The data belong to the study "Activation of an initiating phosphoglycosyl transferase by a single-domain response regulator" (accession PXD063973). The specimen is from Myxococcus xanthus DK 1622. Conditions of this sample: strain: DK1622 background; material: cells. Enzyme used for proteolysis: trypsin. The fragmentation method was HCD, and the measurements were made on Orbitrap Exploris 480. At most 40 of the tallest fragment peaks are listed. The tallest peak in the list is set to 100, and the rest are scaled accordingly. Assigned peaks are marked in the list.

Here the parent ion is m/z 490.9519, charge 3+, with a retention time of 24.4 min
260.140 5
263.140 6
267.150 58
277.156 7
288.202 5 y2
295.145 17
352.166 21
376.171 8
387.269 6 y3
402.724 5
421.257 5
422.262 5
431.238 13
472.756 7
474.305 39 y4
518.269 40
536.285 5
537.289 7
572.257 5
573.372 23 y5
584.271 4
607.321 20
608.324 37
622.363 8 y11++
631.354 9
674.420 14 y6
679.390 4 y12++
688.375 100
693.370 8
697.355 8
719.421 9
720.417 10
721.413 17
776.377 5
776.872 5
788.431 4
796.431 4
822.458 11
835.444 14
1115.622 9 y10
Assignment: LNKPGTWTVSVLR [99%]
Mods: none
Mass error: -1.1 ppm
Intensity explained: 18%
Bond coverage: 8 of 12
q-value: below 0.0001
Protein match: DUF2914 domain-containing protein (MXAN_0703, Q1DEF2)
Position in protein: 141-153
Protein's organism: Myxococcus xanthus
Neutral mass: 1469.834 Da
Residues the ladder does not order: P4-W7, L12-R13
Likely interfering peptide: FFGLSGAGAR/2 at m/z 491.76, with b2 = 295.145, b3 = 352.166, y5 = 431.238, y6 = 518.269, y7 = 631.354, y8 = 688.375, y9 = 835.444